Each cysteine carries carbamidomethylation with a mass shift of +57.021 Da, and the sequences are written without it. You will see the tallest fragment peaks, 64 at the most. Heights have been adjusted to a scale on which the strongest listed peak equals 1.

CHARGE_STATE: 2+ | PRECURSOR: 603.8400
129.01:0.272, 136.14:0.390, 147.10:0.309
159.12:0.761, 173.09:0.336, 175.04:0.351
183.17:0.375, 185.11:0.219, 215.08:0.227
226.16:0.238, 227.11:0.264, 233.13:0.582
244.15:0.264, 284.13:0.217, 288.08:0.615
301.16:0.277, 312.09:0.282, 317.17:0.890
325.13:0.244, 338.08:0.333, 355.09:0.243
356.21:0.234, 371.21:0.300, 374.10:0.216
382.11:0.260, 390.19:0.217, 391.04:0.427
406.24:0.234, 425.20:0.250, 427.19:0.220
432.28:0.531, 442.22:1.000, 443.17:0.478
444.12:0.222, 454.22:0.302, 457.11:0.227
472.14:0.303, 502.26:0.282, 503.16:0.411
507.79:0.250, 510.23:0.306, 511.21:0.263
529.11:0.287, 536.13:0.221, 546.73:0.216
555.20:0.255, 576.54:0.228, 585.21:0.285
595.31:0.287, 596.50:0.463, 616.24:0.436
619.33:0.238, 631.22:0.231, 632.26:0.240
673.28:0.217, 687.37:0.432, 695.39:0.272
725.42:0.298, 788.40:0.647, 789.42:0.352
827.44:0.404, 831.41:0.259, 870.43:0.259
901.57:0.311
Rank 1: GTFITAIADIGK [secure, 99%]
Calculated mass: 1205.6656 Da
Cleavages seen: 9 of 11
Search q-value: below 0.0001
Measured neutral mass: 1205.665 Da
Order not fixed by the main ion series: G1-T2, I10-G11
Annotation:
317.17 → y3
159.12 → b2
788.40 → y8
288.08 → b3-H2O
432.28 → y4
616.24 → y6
687.37 → y7
503.16 → y5
789.42 → y8+i
901.57 → y9
147.10 → y1
502.26 → b5-H2O
129.01 → y1-H2O

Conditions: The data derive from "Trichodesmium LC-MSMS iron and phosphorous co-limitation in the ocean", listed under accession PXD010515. Organism of origin: Trichodesmium erythraeum IMS101. Enzyme used for proteolysis: trypsin. Data were collected on Orbitrap Fusion. The fragment scans are low resolution (about ±0.5 m/z).